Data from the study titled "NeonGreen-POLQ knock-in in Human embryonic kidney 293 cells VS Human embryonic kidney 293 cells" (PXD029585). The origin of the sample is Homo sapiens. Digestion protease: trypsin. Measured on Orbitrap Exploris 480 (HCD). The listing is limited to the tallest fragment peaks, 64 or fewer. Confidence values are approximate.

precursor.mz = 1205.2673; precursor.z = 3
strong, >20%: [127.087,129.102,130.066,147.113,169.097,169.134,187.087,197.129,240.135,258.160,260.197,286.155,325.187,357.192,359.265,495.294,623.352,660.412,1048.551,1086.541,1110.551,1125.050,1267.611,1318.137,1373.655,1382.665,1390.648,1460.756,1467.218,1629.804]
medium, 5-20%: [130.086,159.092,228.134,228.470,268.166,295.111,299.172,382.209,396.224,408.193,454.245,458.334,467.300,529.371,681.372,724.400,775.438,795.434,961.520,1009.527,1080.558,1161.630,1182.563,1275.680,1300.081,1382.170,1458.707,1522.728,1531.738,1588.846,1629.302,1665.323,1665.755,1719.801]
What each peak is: y1 +K (147.11) | y2 +L (260.20) | y3 +V (359.27) | y4 +V (458.33) | y5 +A (529.37) | y6 +M (660.41) | y7 +D (775.44) | y8 +W (961.52) | y9 +S (1048.55) | y10 +I (1161.63) | y11 +N (1275.68) | y13 +GQ (1460.76) | y14 +K (1588.85) | y20^2 (1125.05) | y21^2 +D (1182.56) | y23^2 +GL (1267.61) | y24^2 +T (1318.14) | y25^2 +Q (1382.17) | y27^2 +GL (1467.22) | y30^2 +PVQ (1629.30) | y30^3 (1086.54) | b2 +VW (286.16) | b3 +A (357.19) | b4 +P (454.25) | b6 +VQ (681.37) | y1-H2O (129.10) | y1-NH3 (130.09) | y25-NH3^2 (1373.66) | y27-NH3^2 (1458.71) | y28-NH3^2 (1522.73) | a2 (258.16) | internal AP (169.10) | internal PV-CO (169.13) | internal PV (197.13) | internal VQ (228.13) | internal APV (268.17) | internal QGL (299.17) | internal PVQ (325.19) | internal PVQG (382.21) | internal APVQ (396.22) | internal PVQGL (495.29) | internal PVQGLQ (623.35) | Imm-W (159.09) | y25^2 isotope (1382.67) | y30^2 isotope (1629.80)
Peptide matches:
1) VWAPVQGLQTGLDGSEEEEKGQNISWDMAVVLK: 0.99
Modifications: none | Molecular formula: C159H249N41O53S | Theoretical neutral mass: 3612.7770 Da | Precursor mass error: +0.8 ppm | Matched intensity: 76% | Bonds covered: 22 of 32 | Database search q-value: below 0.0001 | From protein: Zinc finger protein 35 (ZNF35, P13682) | Neutral mass: 3612.780 Da